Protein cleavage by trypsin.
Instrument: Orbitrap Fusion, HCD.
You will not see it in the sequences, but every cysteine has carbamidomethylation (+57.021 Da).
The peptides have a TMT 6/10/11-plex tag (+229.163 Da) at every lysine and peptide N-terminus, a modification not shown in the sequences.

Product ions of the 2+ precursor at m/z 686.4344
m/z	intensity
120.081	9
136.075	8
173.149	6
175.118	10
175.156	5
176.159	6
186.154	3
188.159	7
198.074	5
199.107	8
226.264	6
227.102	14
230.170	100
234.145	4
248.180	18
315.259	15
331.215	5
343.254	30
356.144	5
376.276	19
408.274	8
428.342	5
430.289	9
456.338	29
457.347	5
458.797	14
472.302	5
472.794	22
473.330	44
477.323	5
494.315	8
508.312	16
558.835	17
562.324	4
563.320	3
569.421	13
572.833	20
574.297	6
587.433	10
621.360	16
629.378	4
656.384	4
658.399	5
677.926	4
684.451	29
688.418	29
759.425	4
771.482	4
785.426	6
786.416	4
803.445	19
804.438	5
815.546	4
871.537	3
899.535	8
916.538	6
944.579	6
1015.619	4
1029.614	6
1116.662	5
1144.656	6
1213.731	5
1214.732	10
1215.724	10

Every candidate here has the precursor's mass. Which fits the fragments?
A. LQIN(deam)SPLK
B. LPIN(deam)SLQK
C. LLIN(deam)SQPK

It is C, LLIN(deam)SQPK.

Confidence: very strong
Annotation:
* 376.276 = y1 +K
* 473.330 = y2 +P
* 688.418 = y4 +SQ
* 803.445 = y5 +N(deam)
* 916.538 = y6 +I
* 1029.614 = y7 +L
* 343.254 = b1 +L
* 456.338 = b2 +L
* 569.421 = b3 +I
* 684.451 = b4 +N(deam)
* 771.482 = b5 +S
* 899.535 = b6 +Q
* 786.416 = y5-NH3
* 315.259 = a1
* 428.342 = a2
* 677.926 = precursor-NH3(2+)
* 230.170 = cleaved tag